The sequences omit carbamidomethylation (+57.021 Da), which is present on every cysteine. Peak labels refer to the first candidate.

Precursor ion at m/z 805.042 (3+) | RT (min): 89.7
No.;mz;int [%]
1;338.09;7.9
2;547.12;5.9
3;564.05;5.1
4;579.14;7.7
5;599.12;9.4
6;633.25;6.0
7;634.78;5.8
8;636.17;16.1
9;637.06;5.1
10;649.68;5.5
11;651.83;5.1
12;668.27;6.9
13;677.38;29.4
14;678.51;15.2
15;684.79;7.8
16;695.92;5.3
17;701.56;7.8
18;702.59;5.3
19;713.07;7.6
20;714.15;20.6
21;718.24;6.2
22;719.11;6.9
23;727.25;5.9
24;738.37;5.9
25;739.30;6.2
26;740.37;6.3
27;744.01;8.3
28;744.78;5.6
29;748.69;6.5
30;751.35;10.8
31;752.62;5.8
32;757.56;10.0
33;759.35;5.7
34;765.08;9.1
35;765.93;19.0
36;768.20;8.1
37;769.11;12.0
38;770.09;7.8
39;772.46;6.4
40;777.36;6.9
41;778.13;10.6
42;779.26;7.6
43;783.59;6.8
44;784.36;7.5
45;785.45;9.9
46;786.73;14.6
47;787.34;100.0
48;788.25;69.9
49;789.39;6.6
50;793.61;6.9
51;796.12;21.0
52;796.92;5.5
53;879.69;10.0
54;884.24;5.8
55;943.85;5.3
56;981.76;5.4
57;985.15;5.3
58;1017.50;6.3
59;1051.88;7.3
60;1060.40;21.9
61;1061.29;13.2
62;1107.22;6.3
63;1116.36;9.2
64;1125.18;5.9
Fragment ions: 579.14 is y5, 599.12 is b5, 636.17 is y6, 637.06 is y6 isotope, 677.38 is y13++, 727.25 is b6, 765.08 is y7, 768.20 is b14++, 1060.40 is b9, 1061.29 is b9 isotope
Possible sequences:
1. [+26.0157]-TLCVVQEGFPTYGGLEGGAM[+15.9949]ER [35%]
Observed mass: 2412.104 Da

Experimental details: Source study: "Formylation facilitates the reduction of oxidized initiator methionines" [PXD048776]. Organism of origin: Escherichia coli. In vitro reduction of oxidized formylated substrate by MsrA or MsrB; peptides analysed on a 30 cm C18 nanoLC column with an Easy nLC-1200 coupled to an Orbitrap Fusion Lumos, positive mode, data-dependent acquisition with CID ion-trap MS2. The sample: method: C18 nanoLC, Orbitrap Fusion Lumos, positive mode, DDA CID. The protease here was trypsin. Ion dissociation was performed by CID. MS2 resolution: low (0.5 m/z tolerance).